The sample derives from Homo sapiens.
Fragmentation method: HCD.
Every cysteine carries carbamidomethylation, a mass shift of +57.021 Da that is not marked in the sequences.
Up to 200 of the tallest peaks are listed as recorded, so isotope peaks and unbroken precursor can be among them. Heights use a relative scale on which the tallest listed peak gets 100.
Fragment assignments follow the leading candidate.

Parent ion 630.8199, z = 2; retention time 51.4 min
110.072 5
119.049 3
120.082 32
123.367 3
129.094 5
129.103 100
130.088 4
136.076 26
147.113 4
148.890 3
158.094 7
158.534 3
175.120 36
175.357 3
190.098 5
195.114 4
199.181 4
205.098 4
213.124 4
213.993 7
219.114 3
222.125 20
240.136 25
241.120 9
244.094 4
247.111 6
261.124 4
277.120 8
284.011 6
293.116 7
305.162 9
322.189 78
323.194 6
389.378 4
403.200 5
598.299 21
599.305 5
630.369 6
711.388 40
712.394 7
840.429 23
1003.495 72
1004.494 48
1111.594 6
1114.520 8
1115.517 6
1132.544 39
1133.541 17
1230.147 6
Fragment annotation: y1 +R 175.120, y2 +F 322.189, y4 +FE 598.299, y5 +L 711.388, y6 +E 840.429, y7 +Y 1003.495, y8 +E 1132.544, y1-17 158.094, y2-17 305.162, y8-18 1114.520, b2-18 240.136, b2-17 241.120, b3-18 403.200, internal FE 277.120, internal EY 293.116, imm(F) 120.082, imm(Y) 136.076, y2 M+1 323.194, y4 M+1 599.305, y5 M+1 712.394, y7 M+1 1004.494, y8-18 M+1 1115.517, y8 M+1 1133.541
What it could be:
  KEYELFEFR [99%]
Modified residues: none
Chemical formula: C60H85N13O17
Calculated mass: 1259.6186 Da
Mass error: +5.2 ppm
Share of listed intensity explained: 70%
Protein: Vacuolar protein sorting-associated protein 45 (VPS45, Q9NRW7)
Position in protein: 197-205
Species: Homo sapiens
Residues whose order the peaks leave open: F6-E7